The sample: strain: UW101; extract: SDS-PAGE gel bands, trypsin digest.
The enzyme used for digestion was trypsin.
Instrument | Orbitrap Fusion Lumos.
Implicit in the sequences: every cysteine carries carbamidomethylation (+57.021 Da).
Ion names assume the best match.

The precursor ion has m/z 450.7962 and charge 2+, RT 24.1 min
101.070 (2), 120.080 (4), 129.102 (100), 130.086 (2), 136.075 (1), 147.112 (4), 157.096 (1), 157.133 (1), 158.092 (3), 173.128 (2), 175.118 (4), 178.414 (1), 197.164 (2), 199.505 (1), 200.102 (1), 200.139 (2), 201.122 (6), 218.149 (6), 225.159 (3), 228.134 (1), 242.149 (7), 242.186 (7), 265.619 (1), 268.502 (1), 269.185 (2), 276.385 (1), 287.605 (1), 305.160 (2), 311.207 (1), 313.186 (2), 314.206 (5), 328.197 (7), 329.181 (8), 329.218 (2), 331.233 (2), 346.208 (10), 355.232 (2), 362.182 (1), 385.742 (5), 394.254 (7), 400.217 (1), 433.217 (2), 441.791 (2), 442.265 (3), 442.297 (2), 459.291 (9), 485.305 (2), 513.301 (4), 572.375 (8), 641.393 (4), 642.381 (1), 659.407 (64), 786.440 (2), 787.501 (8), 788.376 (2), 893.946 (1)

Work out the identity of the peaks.
147.112: y1, 218.149: y2, 346.208: y3, 459.291: y4, 572.375: y5, 659.407: y6, 787.501: y7, 394.254: y7^2+, 242.186: b2, 329.218: b3, 442.297: b4, 129.102: y1-H2O, 130.086: y1-NH3, 200.139: y2-H2O, 201.122: y2-NH3, 328.197: y3-H2O, 329.181: y3-NH3, 442.265: y4-NH3, 641.393: y6-H2O, 642.381: y6-NH3, 385.742: y7-NH3^2+, 225.159: b2-NH3, 311.207: b3-H2O, 441.791: prec-H2O^2+, 200.102: internal QA, 242.149: internal IQ, 313.186: internal IQA, 314.206: internal SLI, 355.232: internal LIQ, 101.070: imm Q

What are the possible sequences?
{"LKSLIQAK": "very strong"}

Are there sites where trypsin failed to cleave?
Cleavage was missed after K2, for a total of 1.

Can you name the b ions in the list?
b2, b3 and b4.